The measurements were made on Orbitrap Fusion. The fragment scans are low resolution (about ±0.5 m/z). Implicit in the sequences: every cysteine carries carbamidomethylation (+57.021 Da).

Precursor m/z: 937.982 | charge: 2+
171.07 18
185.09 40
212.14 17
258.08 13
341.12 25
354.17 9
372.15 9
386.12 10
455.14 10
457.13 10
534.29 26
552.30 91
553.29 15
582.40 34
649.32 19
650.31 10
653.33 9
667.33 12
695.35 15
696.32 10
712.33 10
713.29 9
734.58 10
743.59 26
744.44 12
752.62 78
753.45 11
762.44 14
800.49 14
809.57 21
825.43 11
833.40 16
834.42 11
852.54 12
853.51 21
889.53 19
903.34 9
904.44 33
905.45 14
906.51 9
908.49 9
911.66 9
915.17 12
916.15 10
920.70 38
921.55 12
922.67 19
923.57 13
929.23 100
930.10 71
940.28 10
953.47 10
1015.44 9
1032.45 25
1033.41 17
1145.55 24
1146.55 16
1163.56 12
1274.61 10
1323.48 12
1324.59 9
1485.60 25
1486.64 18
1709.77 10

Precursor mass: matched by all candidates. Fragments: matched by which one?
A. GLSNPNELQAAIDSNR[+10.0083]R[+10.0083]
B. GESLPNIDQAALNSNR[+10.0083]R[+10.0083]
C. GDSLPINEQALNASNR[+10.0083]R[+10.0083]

The answer is A.

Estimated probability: 99%
Annotation: 185.09 = y1, 552.30 = y4, 667.33 = y5, 922.67 = y8, 1163.56 = y10, 582.40 = y10++, 752.62 = y13++, 809.57 = y14++, 171.07 = b2, 258.08 = b3, 372.15 = b4, 712.33 = b7, 825.43 = b8, 953.47 = b9, 1323.48 = b13, 534.29 = y4-H2O, 649.32 = y5-H2O, 762.44 = y6-H2O, 833.40 = y7-H2O, 1032.45 = y9-H2O, 1145.55 = y10-H2O, 1274.61 = y11-H2O, 354.17 = b4-H2O, 695.35 = b7-NH3, 929.23 = precursor-H2O++, 553.29 = y4 M+1, 834.42 = y7-H2O M+1, 923.57 = y8 M+1, 1033.41 = y9-H2O M+1, 1146.55 = y10-H2O M+1, 1324.59 = b13 M+1